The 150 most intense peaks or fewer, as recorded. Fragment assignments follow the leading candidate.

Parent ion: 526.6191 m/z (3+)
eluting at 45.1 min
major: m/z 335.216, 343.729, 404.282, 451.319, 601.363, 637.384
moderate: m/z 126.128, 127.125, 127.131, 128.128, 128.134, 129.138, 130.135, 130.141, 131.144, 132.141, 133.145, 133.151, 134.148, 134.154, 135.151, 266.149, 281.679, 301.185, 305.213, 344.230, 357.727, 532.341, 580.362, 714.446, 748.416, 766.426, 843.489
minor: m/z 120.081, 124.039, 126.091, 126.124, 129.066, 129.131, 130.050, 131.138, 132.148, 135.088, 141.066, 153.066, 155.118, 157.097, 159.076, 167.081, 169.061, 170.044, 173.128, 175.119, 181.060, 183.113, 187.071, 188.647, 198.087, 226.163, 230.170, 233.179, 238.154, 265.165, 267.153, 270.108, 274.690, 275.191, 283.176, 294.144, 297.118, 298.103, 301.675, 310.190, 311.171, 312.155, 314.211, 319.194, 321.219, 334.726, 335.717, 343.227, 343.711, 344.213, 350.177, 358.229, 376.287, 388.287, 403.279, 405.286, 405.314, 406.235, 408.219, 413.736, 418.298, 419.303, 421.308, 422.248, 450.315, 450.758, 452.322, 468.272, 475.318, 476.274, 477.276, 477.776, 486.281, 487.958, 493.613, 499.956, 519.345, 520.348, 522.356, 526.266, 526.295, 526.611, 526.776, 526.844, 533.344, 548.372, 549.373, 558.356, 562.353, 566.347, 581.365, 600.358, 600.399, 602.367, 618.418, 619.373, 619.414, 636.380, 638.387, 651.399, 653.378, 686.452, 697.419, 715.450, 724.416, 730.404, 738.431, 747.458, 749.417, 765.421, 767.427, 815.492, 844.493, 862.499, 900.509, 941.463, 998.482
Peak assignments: y1 = 451.319 | y1(2+) = 226.163 | y2 = 580.362 | y3 = 637.384 | y3(2+) = 319.194 | y4 = 766.426 | b1 = 404.282 | b2 = 532.341 | b5 = 941.463 | b6 = 998.482 | y2-H2O = 562.353 | y2-H2O(2+) = 281.679 | y3-H2O = 619.373 | y3-H2O(2+) = 310.190 | y4-H2O = 748.416 | b3-H3PO4 = 601.363 | b4-H3PO4 = 714.446 | b5-H3PO4 = 843.489 | b6-H3PO4 = 900.509 | a1 = 376.287 | internal-EG-CO = 159.076 | internal-EG-H2O = 169.061 | internal-EG = 187.071 | cleaved tag = 305.213 | reporter ion = 126.124 | reporter ion = 126.128 | reporter ion = 127.125 | reporter ion = 127.131 | reporter ion = 128.128 | reporter ion = 128.134 | reporter ion = 129.131 | reporter ion = 129.138 | reporter ion = 130.135 | reporter ion = 130.141 | reporter ion = 131.138 | reporter ion = 131.144 | reporter ion = 132.141 | reporter ion = 132.148 | reporter ion = 133.145 | reporter ion = 133.151 | reporter ion = 134.148 | reporter ion = 134.154 | reporter ion = 135.151 | b1 iso1 = 405.286 | y1 iso1 = 452.322 | b2 iso1 = 533.344 | y2 iso1 = 581.365 | b3-H3PO4 iso1 = 602.367 | y3 iso1 = 638.387 | b4-H3PO4 iso1 = 715.450 | y4-H2O iso1 = 749.417 | y4 iso1 = 767.427 | b5-H3PO4 iso1 = 844.493
Possible sequences:
* [+304.2071]-VQS[+79.9663]LEGEK[+304.2071] (confidence 0.99)
PTMs: a TMTpro tag on the N-terminus, phosphorylation on S3 and a TMTpro tag on K8
Monoisotopic mass: 1576.8359 Da
Bonds covered: 6 of 7
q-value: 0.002
Protein: Microtubule-associated protein 1B (MAP1B, P46821)
Residues the ladder does not order: S3-L4

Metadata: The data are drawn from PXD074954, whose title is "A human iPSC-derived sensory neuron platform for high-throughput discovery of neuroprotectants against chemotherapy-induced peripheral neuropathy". This sample is of Homo sapiens origin. Conditions of this sample: run type: fraction series; extract: Fe-NTA phosphopeptide enrichment; fraction: 4. Proteins were digested with trypsin. Fragment spectra were generated by HCD and measured on Orbitrap Ascend.